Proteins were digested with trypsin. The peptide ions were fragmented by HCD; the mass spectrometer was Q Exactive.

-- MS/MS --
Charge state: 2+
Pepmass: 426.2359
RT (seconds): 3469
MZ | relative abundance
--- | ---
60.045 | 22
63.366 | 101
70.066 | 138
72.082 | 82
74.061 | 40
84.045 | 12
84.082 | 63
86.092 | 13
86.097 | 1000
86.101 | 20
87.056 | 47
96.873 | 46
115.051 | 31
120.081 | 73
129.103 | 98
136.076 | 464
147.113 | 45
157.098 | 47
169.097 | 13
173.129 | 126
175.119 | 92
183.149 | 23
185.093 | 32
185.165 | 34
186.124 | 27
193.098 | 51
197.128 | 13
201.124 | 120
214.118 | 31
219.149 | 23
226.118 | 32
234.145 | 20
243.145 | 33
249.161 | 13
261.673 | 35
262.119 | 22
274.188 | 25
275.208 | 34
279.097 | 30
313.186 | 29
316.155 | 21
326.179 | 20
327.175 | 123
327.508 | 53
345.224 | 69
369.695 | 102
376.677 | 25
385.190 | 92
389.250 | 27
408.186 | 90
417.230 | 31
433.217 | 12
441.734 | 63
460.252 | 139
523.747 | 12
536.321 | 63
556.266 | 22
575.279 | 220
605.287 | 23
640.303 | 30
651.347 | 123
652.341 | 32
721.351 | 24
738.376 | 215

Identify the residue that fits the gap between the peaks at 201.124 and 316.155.
Gap of 115.031 observed, consistent with residue mass 115.027 for aspartate (D).

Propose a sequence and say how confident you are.
- LSDFNKK [0.99]

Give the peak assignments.
m/z 86.097: Imm-L/I
m/z 738.376: y6
m/z 173.129: a2
m/z 651.347: y5
m/z 201.124: b2
m/z 369.695: y6++
m/z 129.103: y1-H2O
m/z 120.081: Imm-F
m/z 84.082: Imm-K-NH3
m/z 536.321: y4
m/z 87.056: Imm-N
m/z 147.113: y1
m/z 275.208: y2
m/z 243.145: int NK
m/z 417.230: p-H2O++
m/z 389.250: y3
m/z 721.351: y6-NH3
m/z 262.119: int FN
m/z 60.045: Imm-S
m/z 316.155: b3
m/z 326.179: y5++

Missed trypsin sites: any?
Count: 1. Location: after K6.

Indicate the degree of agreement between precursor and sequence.
Calculated m/z 426.2347 implies an error of +2.8 ppm.

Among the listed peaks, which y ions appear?
y1, y2, y3, y4, y5 and y6.